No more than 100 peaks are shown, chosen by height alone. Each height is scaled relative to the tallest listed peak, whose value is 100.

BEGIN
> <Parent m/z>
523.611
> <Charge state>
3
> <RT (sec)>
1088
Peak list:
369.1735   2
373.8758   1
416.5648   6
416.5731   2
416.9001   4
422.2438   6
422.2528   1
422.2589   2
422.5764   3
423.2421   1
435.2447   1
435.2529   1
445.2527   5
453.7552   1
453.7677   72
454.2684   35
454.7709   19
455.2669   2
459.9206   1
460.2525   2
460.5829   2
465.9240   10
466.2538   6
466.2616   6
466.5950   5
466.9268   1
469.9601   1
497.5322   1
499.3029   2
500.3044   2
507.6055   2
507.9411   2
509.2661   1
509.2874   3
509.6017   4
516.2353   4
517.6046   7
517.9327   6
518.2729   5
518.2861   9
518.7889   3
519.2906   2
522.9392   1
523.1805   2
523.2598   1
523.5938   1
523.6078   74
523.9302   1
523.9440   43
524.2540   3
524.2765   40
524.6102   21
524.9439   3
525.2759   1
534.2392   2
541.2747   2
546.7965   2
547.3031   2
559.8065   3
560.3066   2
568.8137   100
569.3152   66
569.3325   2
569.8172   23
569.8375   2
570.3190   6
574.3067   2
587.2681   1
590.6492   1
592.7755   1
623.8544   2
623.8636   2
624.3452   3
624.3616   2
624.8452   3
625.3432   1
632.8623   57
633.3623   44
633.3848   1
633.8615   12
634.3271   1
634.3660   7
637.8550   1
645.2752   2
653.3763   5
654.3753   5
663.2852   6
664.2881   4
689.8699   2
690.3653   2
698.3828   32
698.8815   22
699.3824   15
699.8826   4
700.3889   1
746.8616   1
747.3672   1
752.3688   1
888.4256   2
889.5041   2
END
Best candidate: (+42.01)-MMKTEPRGPGGPLR
Est. probability: 99%
PTMs: acetylation on the N-terminus
Molecular formula: C66H113N21O19S2
Share of listed intensity explained: 89%
From protein: Neurabin-2 (Ppp1r9b, Q6R891)
Neutral mass: 1567.811 Da
Ion assignments:
422.24,y12^3+
422.58,y12^3+ isotope
445.25,y9-17^2+
453.77,y9^2+
454.27,y9^2+ isotope
454.77,y9^2+ 2nd isotope
465.92,y13^3+
466.25,y13^3+ isotope
466.26,y13^3+ isotope
466.60,y13^3+ 2nd isotope
466.93,y13^3+ 3rd isotope
499.30,y5
509.29,y10-18^2+
516.24,b4-18
517.60,prec-18^3+
517.93,prec-17^3+
518.29,y10^2+
518.79,y10^2+ isotope
519.29,y10^2+ 2nd isotope
523.61,prec^3+
523.94,prec^3+ isotope
524.28,prec^3+ 2nd isotope
524.61,prec^3+ 3rd isotope
534.24,b4
559.81,y11-18^2+
560.31,y11-18^2+ isotope
568.81,y11^2+
569.32,y11^2+ isotope
569.82,y11^2+ 2nd isotope
570.32,y11^2+ 3rd isotope
592.78,b11^2+
623.85,y12-18^2+
624.35,y12-17^2+
624.36,y12-18^2+ isotope
624.85,y12-17^2+ isotope
625.34,y12-17^2+ 2nd isotope
632.86,y12^2+
633.36,y12^2+ isotope
633.86,y12^2+ 2nd isotope
634.37,y12^2+ 3rd isotope
645.28,b5-18
653.38,y7
663.29,b5
664.29,b5 isotope
689.87,y13-17^2+
690.37,y13-17^2+ isotope
698.38,y13^2+
698.88,y13^2+ isotope
699.38,y13^2+ 2nd isotope
699.88,y13^2+ 3rd isotope
889.50,y9-17

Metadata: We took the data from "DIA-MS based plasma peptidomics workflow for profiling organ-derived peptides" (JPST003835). The origin of the sample is Mus musculus. Conditions of this sample: material: cerebellum; extract: endogenous peptide extract. These peptides were analyzed without prior protease digestion. Data acquired on timsTOF HT.